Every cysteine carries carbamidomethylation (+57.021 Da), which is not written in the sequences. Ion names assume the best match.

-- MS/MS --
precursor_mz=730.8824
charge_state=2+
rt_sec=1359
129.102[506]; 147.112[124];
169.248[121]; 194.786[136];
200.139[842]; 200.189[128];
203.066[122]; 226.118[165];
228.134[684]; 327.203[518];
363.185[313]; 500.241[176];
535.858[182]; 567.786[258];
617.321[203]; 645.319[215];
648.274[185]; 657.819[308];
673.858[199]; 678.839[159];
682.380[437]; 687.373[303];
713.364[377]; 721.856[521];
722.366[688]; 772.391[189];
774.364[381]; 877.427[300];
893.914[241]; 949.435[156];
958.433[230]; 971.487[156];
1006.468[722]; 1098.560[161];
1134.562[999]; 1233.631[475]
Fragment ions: 129.102 y1-H2O, 147.112 y1, 200.139 a2, 228.134 b2, 327.203 b3, 363.185 y3, 567.786 y9²⁺, 617.321 y10²⁺, 657.819 b11²⁺, 673.858 y11²⁺, 722.366 precursor-NH3²⁺, 877.427 y7, 1006.468 y8, 1134.562 y9, 1233.631 y10
Interpretation: NLVKEEQEKSEK
Reliability: almost certain
Chemical formula: C61H105N17O24; Theoretical neutral mass: 1459.7518 Da; Mass error: -1.1 ppm; Intensity explained: 60%; Backbone bonds with an ion: 7 of 11; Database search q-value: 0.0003; Source protein: ADP-ribosylation factor-binding protein GGA2 (GGA2, Q9UJY4); Precursor neutral mass: 1459.750 Da; Order not shown by the fragments: E6-K9, S10-E11

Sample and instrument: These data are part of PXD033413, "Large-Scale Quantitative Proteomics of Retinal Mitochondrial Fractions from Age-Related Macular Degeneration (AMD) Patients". Taxonomy: Homo sapiens. Conditions of this sample: material: retinal pigment epithelium, organelle-enriched fraction; clinical group: early AMD (Minnesota Grading System stage 2). The proteins had been digested by trypsin. Instrument = Orbitrap Fusion Lumos.